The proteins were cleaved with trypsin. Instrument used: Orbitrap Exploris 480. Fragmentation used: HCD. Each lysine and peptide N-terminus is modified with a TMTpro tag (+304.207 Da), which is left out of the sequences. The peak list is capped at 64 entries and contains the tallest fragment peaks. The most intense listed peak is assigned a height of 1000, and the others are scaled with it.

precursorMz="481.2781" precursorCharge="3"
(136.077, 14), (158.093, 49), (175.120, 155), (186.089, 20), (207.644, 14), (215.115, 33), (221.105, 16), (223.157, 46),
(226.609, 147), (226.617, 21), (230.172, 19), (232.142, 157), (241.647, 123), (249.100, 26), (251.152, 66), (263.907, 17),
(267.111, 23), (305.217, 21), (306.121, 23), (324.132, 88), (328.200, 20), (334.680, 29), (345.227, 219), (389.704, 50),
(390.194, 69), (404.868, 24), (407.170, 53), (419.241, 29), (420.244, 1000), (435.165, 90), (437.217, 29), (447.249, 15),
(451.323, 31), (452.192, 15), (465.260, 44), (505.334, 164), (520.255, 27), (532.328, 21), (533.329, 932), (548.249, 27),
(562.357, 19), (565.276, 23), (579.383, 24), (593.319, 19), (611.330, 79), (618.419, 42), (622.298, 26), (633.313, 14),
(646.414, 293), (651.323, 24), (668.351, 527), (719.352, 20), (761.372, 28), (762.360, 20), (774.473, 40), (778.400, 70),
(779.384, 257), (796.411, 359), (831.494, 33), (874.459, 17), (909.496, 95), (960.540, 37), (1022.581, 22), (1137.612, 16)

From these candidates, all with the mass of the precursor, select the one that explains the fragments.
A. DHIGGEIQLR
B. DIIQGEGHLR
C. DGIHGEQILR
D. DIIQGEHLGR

Candidate D. The matched b and y ions number 3 for A, 14 for B, 3 for C and 16 for D.

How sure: high, 99%
What each peak is: 420.244 -> b1+; 533.329 -> b2+; 668.351 -> y6+; 796.411 -> y7+; 646.414 -> b3+; 779.384 -> y7-NH3+; 345.227 -> y3+; 505.334 -> a2+; 232.142 -> y2+; 175.120 -> y1+; 241.647 -> y4++; 909.496 -> y8+; 324.132 -> internal GEH; 611.330 -> y5+; 778.400 -> y7-H2O+; 390.194 -> y7-NH3++; 251.152 -> internal HL; 389.704 -> y7-H2O++; 158.093 -> y1-NH3+; 223.157 -> internal HL-CO; 465.260 -> y4-NH3+; 618.419 -> a3+; 774.473 -> b4+; 960.540 -> b6+; 831.494 -> b5+; 215.115 -> y2-NH3+; 334.680 -> y6++; 437.217 -> internal GEHL; 249.100 -> internal EH-H2O; 651.323 -> y6-NH3+; 267.111 -> internal EH; 306.121 -> internal GEH-H2O; 1022.581 -> y9+; 305.217 -> whole tag; 186.089 -> internal QG; 328.200 -> y3-NH3+; 593.319 -> y5-H2O+; 452.192 -> internal QGEH